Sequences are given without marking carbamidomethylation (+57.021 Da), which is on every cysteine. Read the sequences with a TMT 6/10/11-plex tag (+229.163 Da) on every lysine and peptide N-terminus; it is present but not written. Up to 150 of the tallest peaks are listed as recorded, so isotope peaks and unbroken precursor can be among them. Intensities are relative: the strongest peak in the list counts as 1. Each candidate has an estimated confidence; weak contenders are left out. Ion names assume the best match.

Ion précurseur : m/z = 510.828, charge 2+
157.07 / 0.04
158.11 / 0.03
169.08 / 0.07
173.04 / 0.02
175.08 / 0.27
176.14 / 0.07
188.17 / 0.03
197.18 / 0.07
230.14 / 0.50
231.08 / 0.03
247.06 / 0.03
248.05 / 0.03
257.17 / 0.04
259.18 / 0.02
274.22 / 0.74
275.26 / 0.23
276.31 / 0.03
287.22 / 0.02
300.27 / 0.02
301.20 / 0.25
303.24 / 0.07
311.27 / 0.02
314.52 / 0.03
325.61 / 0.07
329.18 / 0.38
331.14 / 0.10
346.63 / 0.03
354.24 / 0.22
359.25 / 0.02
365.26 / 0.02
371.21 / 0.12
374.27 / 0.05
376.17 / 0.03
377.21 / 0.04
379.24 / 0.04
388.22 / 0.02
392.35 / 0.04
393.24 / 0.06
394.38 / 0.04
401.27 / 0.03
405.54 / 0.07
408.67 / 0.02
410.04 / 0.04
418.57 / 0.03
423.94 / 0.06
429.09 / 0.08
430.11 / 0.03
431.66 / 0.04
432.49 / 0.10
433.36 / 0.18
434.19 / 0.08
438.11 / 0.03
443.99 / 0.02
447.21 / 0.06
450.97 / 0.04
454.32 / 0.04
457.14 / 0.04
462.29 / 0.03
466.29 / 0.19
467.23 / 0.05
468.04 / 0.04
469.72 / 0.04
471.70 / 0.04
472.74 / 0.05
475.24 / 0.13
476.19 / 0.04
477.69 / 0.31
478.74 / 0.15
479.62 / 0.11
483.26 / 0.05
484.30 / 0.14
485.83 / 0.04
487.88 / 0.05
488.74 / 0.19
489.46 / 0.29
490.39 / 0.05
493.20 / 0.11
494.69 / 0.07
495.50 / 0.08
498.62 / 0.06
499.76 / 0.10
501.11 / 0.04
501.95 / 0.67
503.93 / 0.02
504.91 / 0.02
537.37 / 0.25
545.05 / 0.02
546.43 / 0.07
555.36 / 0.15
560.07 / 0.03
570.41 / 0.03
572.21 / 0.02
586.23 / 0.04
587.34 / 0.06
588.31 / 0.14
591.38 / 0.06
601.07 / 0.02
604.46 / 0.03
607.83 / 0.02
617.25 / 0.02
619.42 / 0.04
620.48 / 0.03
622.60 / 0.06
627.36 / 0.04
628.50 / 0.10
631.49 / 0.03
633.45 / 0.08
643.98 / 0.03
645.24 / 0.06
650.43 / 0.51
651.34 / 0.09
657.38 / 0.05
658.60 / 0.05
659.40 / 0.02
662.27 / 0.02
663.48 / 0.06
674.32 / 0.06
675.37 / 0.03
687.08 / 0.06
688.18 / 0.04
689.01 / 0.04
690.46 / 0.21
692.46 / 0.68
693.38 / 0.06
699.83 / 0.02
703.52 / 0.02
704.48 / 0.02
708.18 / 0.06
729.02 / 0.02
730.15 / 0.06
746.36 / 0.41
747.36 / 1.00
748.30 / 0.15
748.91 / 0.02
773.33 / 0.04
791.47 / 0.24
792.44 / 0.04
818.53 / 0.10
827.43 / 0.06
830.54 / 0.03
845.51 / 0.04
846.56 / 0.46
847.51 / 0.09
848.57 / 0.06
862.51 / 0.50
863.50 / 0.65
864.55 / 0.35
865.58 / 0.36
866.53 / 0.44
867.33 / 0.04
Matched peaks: y1 +R = 175.08, y2 +V = 274.22, y3 +P = 371.21, y4 +L = 484.30, y5 +A = 555.36, y6 +H = 692.46, b1 +V = 329.18, b2 +H = 466.29, b3 +A = 537.37, b4 +L = 650.43, b5 +P = 747.36, b6 +V = 846.56, y3-NH3 = 354.24, a1 = 301.20, a6 = 818.53, precursor-H2O++ = 501.95, b4 M+1 = 651.34, y6 M+1 = 693.38, b5 M+1 = 748.30, b6 M+1 = 847.51
Top candidate: VHALPVR, confident
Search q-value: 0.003 | From protein: Obscurin (Obscn, A2AAJ9) | Species: Mus musculus

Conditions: The sample under study is from Mus musculus. The proteins were cleaved with trypsin. Recorded with CID fragmentation (instrument: Orbitrap Fusion Lumos). Fragment m/z values are accurate only to about 0.5.